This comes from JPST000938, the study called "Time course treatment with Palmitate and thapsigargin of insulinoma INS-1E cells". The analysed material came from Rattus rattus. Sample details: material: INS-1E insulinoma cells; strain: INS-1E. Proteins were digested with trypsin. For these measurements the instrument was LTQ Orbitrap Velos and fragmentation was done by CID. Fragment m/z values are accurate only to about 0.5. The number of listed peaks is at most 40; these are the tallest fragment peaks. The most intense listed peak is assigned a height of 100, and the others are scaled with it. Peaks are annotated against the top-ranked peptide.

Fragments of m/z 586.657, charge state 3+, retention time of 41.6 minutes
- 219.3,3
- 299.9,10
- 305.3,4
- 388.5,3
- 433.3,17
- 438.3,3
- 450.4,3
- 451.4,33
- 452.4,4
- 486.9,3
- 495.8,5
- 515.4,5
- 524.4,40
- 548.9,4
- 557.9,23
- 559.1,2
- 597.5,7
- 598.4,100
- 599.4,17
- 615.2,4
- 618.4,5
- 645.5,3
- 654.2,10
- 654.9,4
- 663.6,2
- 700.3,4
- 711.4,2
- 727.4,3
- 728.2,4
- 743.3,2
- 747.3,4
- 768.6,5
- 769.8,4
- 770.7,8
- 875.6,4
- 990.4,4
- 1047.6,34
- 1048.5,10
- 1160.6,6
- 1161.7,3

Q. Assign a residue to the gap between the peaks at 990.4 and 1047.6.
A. Peak-to-peak difference 57.2; matches glycine (G), residue mass 57.0.

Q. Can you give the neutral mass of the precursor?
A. Using (m/z − 1.00728) × 3, the mass is 1756.949 Da.

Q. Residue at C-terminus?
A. K = lysine.

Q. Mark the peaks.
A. 451.4 = y1 +K(+304.21); 598.4 = y2 +F; 299.9 = y2++; 711.4 = y3 +I; 768.6 = y4 +G; 663.6 = y9++; 618.4 = b3 +(+304.21)-QGQ; 747.3 = b4 +E; 875.6 = b5 +Q; 438.3 = b5++; 990.4 = b6 +D; 495.8 = b6++; 1047.6 = b7 +G; 524.4 = b7++; 1160.6 = b8 +I; 486.9 = b6-H2O++; 515.4 = b7-H2O++; 645.5 = b9-H2O++; 654.2 = b9++ or y9-H2O++; 452.4 = y1 M+1; 599.4 = y2 M+1; 1048.5 = b7 M+1; 1161.7 = b8 M+1

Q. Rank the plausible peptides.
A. (+304.21)-QGQEQDGIFK(+304.21), firm

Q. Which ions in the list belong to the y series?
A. y1, y2, y3, y4 and y9.

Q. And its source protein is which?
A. NBAS subunit of NRZ tethering complex (Nbas, F1M0U5, Rattus norvegicus), residues 348 to 357.

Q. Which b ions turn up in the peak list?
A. b3, b4, b5, b6, b7 and b8.

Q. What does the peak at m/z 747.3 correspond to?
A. The identity of the m/z 747.3 peak is b4: the first 4 residues (QGQE), charge 1+.